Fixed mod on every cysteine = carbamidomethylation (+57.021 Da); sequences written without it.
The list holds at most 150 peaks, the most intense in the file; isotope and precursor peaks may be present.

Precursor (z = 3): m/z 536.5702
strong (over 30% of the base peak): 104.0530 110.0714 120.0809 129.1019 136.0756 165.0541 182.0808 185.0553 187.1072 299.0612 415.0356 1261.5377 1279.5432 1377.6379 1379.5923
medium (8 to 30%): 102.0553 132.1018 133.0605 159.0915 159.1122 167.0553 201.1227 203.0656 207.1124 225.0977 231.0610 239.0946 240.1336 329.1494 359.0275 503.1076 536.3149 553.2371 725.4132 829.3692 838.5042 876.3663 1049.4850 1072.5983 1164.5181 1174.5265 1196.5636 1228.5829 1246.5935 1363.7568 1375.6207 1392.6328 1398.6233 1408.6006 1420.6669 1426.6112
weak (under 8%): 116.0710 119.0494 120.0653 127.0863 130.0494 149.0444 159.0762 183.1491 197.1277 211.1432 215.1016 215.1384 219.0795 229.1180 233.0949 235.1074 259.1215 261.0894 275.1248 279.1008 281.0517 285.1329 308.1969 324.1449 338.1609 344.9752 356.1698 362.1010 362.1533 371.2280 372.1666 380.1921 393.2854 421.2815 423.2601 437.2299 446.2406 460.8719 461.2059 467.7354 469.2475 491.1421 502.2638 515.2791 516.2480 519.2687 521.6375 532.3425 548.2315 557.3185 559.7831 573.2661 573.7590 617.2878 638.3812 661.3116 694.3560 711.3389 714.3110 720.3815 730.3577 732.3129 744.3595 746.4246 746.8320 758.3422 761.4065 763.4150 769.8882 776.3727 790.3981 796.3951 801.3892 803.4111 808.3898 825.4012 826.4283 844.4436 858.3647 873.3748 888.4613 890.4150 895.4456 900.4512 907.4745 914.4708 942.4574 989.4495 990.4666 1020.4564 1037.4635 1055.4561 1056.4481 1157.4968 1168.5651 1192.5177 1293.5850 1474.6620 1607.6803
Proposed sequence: DDMEKIWHHSFY
Match confidence: almost certain, 99%
Molecular formula: C74H98N18O21S | Explained intensity: 46% | Precursor neutral mass: 1606.689 Da | Residues the ladder does not order: W7-H8
Annotation:
182.0808  y1
329.1494  y2
553.2371  y4
876.3663  y6
989.4495  y7
1246.5935  y9
1377.6379  y10
746.8320  y11++
231.0610  b2
362.1010  b3
491.1421  b4
732.3129  b6
1055.4561  b8
1192.5177  b9
1279.5432  b10
1426.6112  b11
858.3647  y6-H2O
1228.5829  y9-H2O
1474.6620  y11-H2O
714.3110  b6-H2O
1037.4635  b8-H2O
1261.5377  b10-H2O
1408.6006  b11-H2O
203.0656  a2
1164.5181  a9
1398.6233  a11
1607.6803  p
207.1124  int(SF-CO)
225.0977  int(HS)
233.0949  int(ME-CO)
235.1074  int(SF)
261.0894  int(ME)
275.1248  int(HH)
324.1449  int(WH)
362.1533  int(HHS)
371.2280  int(EKI)
372.1666  int(HSF)
437.2299  int(IWH)
502.2638  int(MEKI)
548.2315  int(WHHS)
102.0553  imm E
104.0530  imm M
110.0714  imm H
120.0809  imm F
136.0756  imm Y
159.0915  imm W

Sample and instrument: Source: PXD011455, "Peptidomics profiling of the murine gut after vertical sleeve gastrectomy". Source species: Mus musculus. Conditions of this sample: extract: 80% acetonitrile supernatant, HLB solid phase extraction, reduced and alkylated peptides. Protease: none. The instrument was Q Exactive.